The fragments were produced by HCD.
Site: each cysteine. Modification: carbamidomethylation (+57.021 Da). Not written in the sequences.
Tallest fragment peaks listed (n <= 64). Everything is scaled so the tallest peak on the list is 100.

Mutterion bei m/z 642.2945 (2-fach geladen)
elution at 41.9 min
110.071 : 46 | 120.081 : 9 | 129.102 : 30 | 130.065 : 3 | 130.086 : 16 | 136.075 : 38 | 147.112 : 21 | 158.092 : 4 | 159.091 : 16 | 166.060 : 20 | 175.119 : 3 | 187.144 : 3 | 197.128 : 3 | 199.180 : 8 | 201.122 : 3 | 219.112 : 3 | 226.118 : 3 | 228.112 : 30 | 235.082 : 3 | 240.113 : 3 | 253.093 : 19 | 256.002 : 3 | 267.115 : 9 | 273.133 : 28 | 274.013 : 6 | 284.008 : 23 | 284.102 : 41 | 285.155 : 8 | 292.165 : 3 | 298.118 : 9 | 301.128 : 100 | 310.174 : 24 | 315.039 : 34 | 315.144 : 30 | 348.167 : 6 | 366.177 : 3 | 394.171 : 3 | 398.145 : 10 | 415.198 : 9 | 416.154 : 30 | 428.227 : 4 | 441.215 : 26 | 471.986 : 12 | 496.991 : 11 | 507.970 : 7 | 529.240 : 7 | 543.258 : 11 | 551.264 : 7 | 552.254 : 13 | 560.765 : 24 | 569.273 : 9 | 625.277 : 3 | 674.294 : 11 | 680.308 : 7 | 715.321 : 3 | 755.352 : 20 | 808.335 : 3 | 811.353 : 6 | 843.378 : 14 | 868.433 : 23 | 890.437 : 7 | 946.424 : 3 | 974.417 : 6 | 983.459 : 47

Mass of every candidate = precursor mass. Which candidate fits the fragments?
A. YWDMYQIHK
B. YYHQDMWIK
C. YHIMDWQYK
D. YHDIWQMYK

(D)

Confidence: firm
Fragment ions: 301.128 b2, 983.459 y7, 110.071 immonium H, 136.075 immonium Y, 416.154 b3, 129.102 y1-H2O, 315.144 WQ internal, 273.133 a2, 441.215 y3, 560.765 y8 2+, 310.174 y2, 868.433 y6, 147.112 y1, 755.352 y5, 253.093 HD internal, 159.091 immonium W, 130.086 y1-NH3, 843.378 b6, 552.254 y4-NH3, 543.258 DIWQ internal, 398.145 b3-H2O, 415.198 DIW internal, 569.273 y4, 551.264 y4-H2O, 529.240 b4, 974.417 b7, 428.227 IWQ internal, 292.165 y2-H2O, 715.321 b5, 366.177 HDI internal, 946.424 a7